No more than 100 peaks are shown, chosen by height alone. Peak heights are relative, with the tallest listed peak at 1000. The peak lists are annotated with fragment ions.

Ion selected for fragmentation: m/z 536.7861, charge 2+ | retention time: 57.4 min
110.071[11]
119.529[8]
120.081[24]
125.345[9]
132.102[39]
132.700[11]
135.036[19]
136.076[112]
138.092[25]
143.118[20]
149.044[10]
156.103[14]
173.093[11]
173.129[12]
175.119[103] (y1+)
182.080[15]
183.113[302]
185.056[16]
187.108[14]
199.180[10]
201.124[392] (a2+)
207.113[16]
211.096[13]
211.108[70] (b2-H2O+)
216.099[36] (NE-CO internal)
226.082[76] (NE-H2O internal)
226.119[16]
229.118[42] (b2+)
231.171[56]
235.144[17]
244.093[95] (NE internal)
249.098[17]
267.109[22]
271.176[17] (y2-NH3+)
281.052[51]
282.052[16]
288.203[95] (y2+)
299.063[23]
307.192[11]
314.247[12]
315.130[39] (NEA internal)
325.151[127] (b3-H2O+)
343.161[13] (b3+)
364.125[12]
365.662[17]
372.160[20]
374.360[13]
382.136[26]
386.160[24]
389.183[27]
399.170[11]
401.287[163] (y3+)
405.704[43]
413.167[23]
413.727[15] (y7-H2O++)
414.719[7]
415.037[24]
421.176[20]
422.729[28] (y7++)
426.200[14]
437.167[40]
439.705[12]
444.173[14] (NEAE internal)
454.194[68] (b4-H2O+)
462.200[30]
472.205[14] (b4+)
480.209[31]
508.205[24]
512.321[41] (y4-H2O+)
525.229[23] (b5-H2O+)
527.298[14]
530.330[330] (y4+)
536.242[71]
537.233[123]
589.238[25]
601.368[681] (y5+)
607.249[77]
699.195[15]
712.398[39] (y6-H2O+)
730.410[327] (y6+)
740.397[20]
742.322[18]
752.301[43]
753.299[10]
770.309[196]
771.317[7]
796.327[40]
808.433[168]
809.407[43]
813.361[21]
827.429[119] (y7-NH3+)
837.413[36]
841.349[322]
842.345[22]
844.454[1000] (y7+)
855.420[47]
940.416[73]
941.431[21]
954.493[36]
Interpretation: EVNEAELLR
ID confidence: 0.99
Calculated monoisotopic mass: 1071.5560 Da
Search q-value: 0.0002
Protein's organism: Homo sapiens
Residues whose order the peaks leave open: E1-V2

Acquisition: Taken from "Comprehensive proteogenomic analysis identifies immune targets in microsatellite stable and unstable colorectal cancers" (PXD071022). Source organism: Homo sapiens. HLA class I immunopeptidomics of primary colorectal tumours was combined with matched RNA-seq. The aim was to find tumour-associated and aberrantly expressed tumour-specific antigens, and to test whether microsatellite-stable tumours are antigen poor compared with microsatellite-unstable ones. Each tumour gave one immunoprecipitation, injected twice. The sample: material: primary tumor tissue (colon); clinical group: colorectal adenocarcinoma; extract: HLA class I peptides (W6/32 immunoprecipitation). Protease treatment was omitted before the peptides were measured. Spectra from Orbitrap Ascend.